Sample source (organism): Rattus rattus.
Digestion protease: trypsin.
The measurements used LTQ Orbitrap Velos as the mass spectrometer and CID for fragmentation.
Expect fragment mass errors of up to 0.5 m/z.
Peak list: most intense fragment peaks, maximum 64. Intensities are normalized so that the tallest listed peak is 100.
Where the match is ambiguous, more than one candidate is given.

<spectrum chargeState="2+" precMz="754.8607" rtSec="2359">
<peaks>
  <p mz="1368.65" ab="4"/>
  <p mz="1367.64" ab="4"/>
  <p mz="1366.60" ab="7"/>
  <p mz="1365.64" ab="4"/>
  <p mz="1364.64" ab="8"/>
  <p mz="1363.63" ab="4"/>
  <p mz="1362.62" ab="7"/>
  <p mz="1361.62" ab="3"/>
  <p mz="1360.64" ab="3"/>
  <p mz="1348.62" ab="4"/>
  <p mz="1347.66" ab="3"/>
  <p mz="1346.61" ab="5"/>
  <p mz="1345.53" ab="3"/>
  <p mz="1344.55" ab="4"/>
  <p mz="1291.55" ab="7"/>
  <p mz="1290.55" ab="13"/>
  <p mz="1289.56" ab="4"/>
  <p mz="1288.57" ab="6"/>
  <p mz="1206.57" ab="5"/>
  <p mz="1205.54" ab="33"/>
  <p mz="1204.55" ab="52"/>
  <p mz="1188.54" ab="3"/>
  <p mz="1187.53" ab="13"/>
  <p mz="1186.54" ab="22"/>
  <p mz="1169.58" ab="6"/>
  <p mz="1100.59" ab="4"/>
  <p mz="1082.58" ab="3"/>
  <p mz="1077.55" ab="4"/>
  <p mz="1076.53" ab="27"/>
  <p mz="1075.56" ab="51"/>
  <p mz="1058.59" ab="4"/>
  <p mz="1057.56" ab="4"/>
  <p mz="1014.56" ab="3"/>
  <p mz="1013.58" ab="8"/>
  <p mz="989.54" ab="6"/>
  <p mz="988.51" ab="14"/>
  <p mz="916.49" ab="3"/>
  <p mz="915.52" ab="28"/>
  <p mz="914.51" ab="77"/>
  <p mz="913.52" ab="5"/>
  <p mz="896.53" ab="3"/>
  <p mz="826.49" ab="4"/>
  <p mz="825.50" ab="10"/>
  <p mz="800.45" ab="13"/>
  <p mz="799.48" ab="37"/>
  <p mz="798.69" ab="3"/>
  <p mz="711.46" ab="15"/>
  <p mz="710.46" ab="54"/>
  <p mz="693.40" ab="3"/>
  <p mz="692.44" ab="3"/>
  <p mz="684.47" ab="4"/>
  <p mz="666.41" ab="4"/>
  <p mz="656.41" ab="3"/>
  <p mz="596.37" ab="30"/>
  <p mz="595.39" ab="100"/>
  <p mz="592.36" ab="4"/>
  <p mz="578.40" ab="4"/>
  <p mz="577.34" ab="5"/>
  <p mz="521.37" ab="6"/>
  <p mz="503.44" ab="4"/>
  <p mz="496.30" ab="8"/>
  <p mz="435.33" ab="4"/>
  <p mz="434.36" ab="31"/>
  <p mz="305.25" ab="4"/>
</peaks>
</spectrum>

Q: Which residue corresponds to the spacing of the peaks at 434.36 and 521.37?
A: The match is serine (S): gap 87.01, residue mass 87.03.

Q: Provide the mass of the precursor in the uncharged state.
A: In daltons, 1507.707, from (m/z − 1.00728) × 2.

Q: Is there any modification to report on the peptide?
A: Yes - an iTRAQ 8-plex tag on the N-terminus.

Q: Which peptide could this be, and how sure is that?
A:
1. (itraq8)-ESYDDVSSFR 99%

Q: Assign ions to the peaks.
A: 595.39 = y5; 914.51 = b5; 710.46 = y6; 1075.56 = y9; 799.48 = b4; 434.36 = b1; 596.37 = y5 13C; 915.52 = b5 13C; 1076.53 = y9 13C; 711.46 = y6 13C; 988.51 = y8; 800.45 = b4 13C; 825.50 = y7; 496.30 = y4; 1013.58 = b6; 1169.58 = b8-18; 521.37 = b2; 989.54 = y8 13C; 577.34 = y5-18; 666.41 = b3-18; 826.49 = y7 13C; 503.44 = b2-18; 305.25 = y2-17; 684.47 = b3; 1100.59 = b7; 1057.56 = y9-18; 435.33 = b1 13C; 896.53 = b5-18; 1014.56 = b6 13C; 1082.58 = b7-18; 692.44 = y6-18; 656.41 = a3

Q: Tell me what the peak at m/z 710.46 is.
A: That's y6 at m/z 710.46, in other words the last 6 residues (DVSSFR), charge 1+.

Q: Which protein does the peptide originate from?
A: EBNA1 binding protein 2 (Ebna1bp2, M0RDZ0, Rattus norvegicus), residues 264 to 273.

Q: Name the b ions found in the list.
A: b1, b2, b3, b4, b5, b6 and b7.

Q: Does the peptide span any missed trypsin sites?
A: The peptide contains none.